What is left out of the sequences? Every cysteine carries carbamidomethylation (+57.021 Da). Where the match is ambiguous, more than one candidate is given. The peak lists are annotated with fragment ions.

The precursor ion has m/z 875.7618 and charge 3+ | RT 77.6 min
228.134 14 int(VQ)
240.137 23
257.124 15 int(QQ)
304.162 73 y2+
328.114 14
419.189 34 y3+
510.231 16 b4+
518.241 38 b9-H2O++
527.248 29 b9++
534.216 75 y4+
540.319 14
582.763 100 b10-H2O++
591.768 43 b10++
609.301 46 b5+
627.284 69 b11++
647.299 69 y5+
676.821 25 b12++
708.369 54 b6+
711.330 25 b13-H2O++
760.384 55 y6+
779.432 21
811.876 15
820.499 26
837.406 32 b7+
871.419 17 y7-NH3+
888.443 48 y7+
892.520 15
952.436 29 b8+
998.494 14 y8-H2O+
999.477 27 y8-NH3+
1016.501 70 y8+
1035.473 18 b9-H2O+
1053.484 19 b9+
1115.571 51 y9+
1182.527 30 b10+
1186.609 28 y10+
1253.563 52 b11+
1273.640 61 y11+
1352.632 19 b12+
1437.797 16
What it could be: {"(+43.01)-IHSEVVEDTEAVSAVQQLLDDER": 0.99}
Matched intensity: 90%
Protein: Serine dehydratase-like (SDSL, Q96GA7)
Residues: 247-269
Measured neutral mass: 2624.264 Da
Order not fixed by the main ion series: I1-E4, E22-R23

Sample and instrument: The specimen is from Homo sapiens. Sample conditions: strain: BT-474; material: cultured breast cancer cells; extract: full proteome, hydrophilic strong anion exchange fractionation; fraction: 24. Digestion: trypsin. Method used for fragmentation: HCD.